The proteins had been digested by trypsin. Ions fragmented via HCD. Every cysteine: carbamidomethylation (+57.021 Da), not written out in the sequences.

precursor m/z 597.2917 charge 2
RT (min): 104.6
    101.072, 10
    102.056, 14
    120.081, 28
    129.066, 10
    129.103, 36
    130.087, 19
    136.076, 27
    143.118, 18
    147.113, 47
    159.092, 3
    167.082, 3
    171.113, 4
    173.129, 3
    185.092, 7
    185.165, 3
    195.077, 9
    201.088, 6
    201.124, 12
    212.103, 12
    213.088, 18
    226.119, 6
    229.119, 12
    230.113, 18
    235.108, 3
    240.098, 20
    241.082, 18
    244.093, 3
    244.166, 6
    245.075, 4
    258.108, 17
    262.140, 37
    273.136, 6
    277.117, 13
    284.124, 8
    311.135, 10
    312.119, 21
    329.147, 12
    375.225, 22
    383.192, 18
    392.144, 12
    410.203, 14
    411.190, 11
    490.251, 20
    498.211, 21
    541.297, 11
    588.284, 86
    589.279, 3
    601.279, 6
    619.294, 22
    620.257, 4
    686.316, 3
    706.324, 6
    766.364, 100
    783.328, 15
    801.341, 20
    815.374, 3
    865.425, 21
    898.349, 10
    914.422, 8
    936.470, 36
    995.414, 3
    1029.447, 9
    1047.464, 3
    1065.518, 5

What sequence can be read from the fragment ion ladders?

The precursor has m/z 597.2917 and charge 2+, which gives a neutral mass of 1192.569 Da.

y fragments, read from the C-terminus, starting with one water and one proton (19.018):
y1 147.113: +128.095 = K
y2 262.140: +115.027 = D
y3 375.225: +113.085 = L/I
y4 490.251: +115.026 = perhaps D
y5 619.294: +129.043 = E
y6 766.364: +147.070 = F
y7 865.425: +99.061 = V
y8 936.470: +71.045 = A
y9 1065.518: +129.048 = E
What is left from the last y ion to MH+: 128.06 = Q

b series, N-terminal end first, starting from the mass of a proton (1.007):
b2 258.108: +257.101 = a gap consistent with A + W, or C(+57.02) + P, or E + Q
b3 329.147: +71.039 = A
b? 1047.464: +718.317 = an unread stretch
Gap from the last b ion to MH+ - H2O: 128.10 = K

The steps fix QEAVFE[115.026 Da]LDK, where a mass stands for residues that they leave open. L is written for L/I.

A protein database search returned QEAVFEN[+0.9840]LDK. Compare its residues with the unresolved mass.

115.026 = N[+0.9840] (calculated 115.027)
Its calculated mass is 1192.561 Da, and the precursor gives 1192.569.

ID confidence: very strong
Peak annotations: 101.072 (a1), 102.056 (imm(E)), 120.081 (imm(F)), 129.103 (y1-H2O), 130.087 (y1-NH3), 143.118 (internal AV-CO), 147.113 (y1), 171.113 (internal AV), 201.088 (internal EA), 201.124 (internal N[+0.9840]L-CO), 229.119 (internal N[+0.9840]L), 230.113 (a2), 240.098 (b2-H2O), 241.082 (b2-NH3), 245.075 (internal EN[+0.9840]), 258.108 (b2), 262.140 (y2), 277.117 (internal FE), 311.135 (b3-H2O), 312.119 (b3-NH3), 329.147 (b3), 375.225 (y3), 392.144 (internal FEN[+0.9840]), 410.203 (b4-H2O), 411.190 (b4-NH3), 490.251 (y4), 588.284 (p-H2O 2+), 601.279 (y5-H2O), 619.294 (y5), 686.316 (b6-H2O), 766.364 (y6), 801.341 (b7-H2O), 865.425 (y7), 914.422 (b8-H2O), 936.470 (y8), 1029.447 (b9-H2O), 1047.464 (b9), 1065.518 (y9)